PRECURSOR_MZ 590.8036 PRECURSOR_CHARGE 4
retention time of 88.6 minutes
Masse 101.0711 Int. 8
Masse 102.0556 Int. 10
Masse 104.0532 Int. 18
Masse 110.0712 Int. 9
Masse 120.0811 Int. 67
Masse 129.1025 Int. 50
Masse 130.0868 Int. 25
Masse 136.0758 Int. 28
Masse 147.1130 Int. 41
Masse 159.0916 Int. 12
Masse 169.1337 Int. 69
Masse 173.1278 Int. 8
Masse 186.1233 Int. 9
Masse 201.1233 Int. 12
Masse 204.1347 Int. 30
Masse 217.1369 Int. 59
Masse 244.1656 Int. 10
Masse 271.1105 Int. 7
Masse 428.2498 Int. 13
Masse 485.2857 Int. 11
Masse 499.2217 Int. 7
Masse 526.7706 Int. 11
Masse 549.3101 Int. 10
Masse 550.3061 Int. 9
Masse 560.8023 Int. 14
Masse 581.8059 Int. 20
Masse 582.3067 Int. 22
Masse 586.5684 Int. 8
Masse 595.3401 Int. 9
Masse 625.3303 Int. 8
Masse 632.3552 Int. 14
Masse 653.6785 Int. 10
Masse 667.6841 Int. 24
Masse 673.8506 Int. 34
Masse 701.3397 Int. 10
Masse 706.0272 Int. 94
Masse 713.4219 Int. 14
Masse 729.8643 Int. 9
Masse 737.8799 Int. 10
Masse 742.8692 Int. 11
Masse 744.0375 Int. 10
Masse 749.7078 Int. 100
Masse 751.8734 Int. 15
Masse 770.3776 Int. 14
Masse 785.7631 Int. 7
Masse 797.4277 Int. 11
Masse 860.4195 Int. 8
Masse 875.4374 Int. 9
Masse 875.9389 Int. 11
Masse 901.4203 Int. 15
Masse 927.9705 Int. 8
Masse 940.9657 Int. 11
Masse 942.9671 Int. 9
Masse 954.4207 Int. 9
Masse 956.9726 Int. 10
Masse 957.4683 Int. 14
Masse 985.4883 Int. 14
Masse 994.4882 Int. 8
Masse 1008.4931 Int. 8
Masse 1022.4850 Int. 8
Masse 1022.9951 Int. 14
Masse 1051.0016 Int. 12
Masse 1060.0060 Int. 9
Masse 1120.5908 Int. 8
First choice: IMDQQRLEPEFFRVGFYGK
Probability correct: 99%
Other possibilities: nothing close
Precursor mass error: +3.0 ppm
Matched intensity: 55%
Bond coverage: 8 of 18
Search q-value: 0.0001
Protein: Dedicator of cytokinesis protein 4 (Dock4, P59764)
Residues the ladder does not order: R6-E8, P9-E10, F11-Y17
Identified fragments:
147.1130,y(1)
204.1347,y(2)
1120.5908,y(9)
560.8023,y(9)^2
673.8506,y(11)^2
582.3067,y(14)^3
667.6841,y(16)^3
706.0272,y(17)^3
749.7078,y(18)^3
129.1025,y(1)-H2O
130.0868,y(1)-NH3
186.1233,y(2)-H2O
729.8643,y(12)-NH3^2
217.1369,a(2)
101.0711,imm Q
102.0556,imm E
104.0532,imm M
120.0811,imm F
136.0758,imm Y

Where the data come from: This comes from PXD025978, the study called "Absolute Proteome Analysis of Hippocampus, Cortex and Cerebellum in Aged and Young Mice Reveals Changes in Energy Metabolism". The biological source of the sample is Mus musculus. Sample conditions: strain: C57BL/10J; extract: SDS lysate, MED FASP LysC and trypsin digest. Proteins were cut into peptides with trypsin. How were the spectra acquired? On Q Exactive HF, using HCD.